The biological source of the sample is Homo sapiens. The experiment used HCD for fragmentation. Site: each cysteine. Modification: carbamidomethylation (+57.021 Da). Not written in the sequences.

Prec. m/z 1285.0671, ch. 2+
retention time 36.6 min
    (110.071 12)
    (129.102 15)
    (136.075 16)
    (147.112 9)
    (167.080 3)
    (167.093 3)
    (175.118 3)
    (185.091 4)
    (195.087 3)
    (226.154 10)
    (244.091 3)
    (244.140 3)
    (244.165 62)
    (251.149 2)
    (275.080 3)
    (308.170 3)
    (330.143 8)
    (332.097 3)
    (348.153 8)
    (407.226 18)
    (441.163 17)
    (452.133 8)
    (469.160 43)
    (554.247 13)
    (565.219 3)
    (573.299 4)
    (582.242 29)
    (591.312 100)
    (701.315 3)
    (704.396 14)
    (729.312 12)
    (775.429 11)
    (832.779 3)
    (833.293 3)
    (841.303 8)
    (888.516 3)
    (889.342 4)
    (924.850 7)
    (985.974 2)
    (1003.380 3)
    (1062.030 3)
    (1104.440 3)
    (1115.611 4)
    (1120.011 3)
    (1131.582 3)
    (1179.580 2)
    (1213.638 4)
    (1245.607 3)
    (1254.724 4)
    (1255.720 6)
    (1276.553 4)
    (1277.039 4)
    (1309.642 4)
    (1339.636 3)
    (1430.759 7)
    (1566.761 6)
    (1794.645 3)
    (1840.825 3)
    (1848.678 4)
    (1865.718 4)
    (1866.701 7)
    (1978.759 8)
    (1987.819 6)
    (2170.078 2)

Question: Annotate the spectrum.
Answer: imm(H) (110.071); y1-H2O+ (129.102); imm(Y) (136.075); y1+ (147.112); PS-H2O internal (167.080); GH-CO internal (167.093); PS internal (185.091); GH internal (195.087); y2-H2O+ (226.154); NE internal (244.091); y2+ (244.165); HI internal (251.149); b2+ (275.080); GHI internal (308.170); PSY-H2O internal (330.143); b3+ (332.097); PSY internal (348.153); y3+ (407.226); a4+ (441.163); b4-NH3+ (452.133); b4+ (469.160); a5+ (554.247); b5-NH3+ (565.219); y5-H2O+ (573.299); b5+ (582.242); y5+ (591.312); a6+ (701.315); y6+ (704.396); b6+ (729.312); y7+ (775.429); b14++ (841.303); y8+ (888.516); b7+ (889.342); b16-NH3++ (924.850); b8+ (1003.380); b9+ (1104.440); y10+ (1131.582); precursor-NH3++ (1276.553); y14+ (1566.761); y16+ (1840.825); b16-NH3+ (1848.678); b16+ (1865.718)

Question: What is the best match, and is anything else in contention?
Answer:
* NCGHIFCNTCSSNELALPSYPK: 99%